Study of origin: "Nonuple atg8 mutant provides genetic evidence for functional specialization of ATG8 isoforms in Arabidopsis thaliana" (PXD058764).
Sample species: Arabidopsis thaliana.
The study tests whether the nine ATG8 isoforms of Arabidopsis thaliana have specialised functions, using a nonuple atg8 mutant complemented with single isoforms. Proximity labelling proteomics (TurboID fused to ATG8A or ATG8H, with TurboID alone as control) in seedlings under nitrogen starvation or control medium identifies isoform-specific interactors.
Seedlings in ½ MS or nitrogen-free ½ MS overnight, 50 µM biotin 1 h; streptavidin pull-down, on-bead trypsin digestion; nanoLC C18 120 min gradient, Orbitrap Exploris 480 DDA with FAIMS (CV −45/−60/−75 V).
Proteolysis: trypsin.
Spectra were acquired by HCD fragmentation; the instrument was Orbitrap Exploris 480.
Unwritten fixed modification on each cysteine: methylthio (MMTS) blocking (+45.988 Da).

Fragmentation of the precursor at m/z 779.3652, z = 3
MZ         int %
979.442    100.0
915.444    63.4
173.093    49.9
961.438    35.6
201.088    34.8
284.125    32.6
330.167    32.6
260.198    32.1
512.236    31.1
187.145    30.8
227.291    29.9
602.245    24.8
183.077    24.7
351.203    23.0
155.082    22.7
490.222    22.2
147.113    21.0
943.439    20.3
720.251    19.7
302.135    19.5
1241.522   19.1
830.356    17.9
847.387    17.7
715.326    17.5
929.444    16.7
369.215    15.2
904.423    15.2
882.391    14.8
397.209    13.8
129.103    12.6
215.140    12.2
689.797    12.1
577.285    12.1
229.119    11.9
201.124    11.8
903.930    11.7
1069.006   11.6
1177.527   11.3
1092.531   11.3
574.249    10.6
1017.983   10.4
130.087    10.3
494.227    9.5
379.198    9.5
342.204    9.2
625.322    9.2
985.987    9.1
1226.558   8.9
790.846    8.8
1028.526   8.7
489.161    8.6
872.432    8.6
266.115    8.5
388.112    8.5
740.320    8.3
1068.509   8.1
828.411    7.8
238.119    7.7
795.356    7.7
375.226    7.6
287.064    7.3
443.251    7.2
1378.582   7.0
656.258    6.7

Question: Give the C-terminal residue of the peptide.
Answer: Lysine [K].

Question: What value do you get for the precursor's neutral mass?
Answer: With 1.00728 as the proton mass, (m/z − 1.00728) × 3 = 2335.074 Da.

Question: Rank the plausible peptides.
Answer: EATLDILTTHCIPSAM(ox)SDDLK (very high)

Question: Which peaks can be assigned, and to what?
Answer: 147.11 = y(1); 260.20 = y(2); 375.23 = y(3); 577.29 = y(5); 795.36 = y(7); 882.39 = y(8); 979.44 = y(9); 490.22 = y(9)^2; 1092.53 = y(10); 1241.52 = y(11); 1378.58 = y(12); 689.80 = y(12)^2; 740.32 = y(13)^2; 790.85 = y(14)^2; 847.39 = y(15)^2; 903.93 = y(16)^2; 961.44 = y(17)^2; 1017.98 = y(18)^2; 1068.51 = y(19)^2; 201.09 = b(2); 302.14 = b(3); 129.10 = y(1)-18; 130.09 = y(1)-17; 915.44 = y(9)-64; 1028.53 = y(10)-64; 1177.53 = y(11)-64; 929.44 = y(17)-64^2; 985.99 = y(18)-64^2; 183.08 = b(2)-18; 284.13 = b(3)-18; 397.21 = b(4)-18; 512.24 = b(5)-18; 625.32 = b(6)-18; 1226.56 = b(11)-18; 173.09 = a(2); 187.15 = internal TL-28; 201.12 = internal LD-28; 215.14 = internal TL; 229.12 = internal LD; 287.06 = internal HC; 330.17 = internal TLD; 342.20 = internal LDI; 369.22 = internal IPSA; 388.11 = internal THC; 443.25 = internal TLDI; 489.16 = internal TTHC; 1069.01 = y(19)^2 13C

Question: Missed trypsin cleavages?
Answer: No.

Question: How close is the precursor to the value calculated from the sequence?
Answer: Using the theoretical m/z of 779.3655, one obtains an error of -0.3 ppm.

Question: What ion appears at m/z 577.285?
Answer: The peak at m/z 577.285 is y(5): the last 5 residues (SDDLK), charge 1+.